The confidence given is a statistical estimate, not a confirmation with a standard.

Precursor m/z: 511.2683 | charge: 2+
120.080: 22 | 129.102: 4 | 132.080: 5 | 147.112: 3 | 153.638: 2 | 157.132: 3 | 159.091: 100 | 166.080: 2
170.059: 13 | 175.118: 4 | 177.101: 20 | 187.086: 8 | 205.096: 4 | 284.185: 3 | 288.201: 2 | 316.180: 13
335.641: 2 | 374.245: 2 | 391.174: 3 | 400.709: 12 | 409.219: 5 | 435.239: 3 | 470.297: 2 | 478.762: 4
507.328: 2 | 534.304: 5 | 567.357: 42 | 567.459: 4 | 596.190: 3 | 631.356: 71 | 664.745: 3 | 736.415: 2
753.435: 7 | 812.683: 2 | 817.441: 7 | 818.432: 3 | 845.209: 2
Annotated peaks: 159.091 = Imm-W, 631.356 = y5, 567.357 = y5-CH4SO, 120.080 = Imm-F, 177.101 = a2, 316.180 = y5(2+), 400.709 = y6-NH3(2+), 187.086 = b2-H2O, 817.441 = y6, 753.435 = y6-CH4SO, 534.304 = y4, 409.219 = y6(2+), 175.118 = y1, 205.096 = b2, 284.185 = y5-CH4SO(2+), 391.174 = b3, 435.239 = y3, 288.201 = y2
Plausible peptides: {"GFWPVM(ox)LR": 0.99}
Modified residues: oxidation on M6
Theoretical neutral mass: 1020.5215 Da
Mass error: +0.5 ppm
Residues the ladder does not order: G1-F2

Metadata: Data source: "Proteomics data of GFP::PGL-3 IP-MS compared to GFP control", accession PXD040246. Sample origin: Caenorhabditis elegans. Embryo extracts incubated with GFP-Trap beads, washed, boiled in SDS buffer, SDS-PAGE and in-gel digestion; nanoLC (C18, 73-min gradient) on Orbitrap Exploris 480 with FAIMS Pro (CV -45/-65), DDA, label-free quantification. Sample details: material: embryos; treatment: heat stress (26 °C); extract: GFP-Trap immunoprecipitation. Cleaved with trypsin. MS instrument: Orbitrap Exploris 480 | fragmentation: HCD.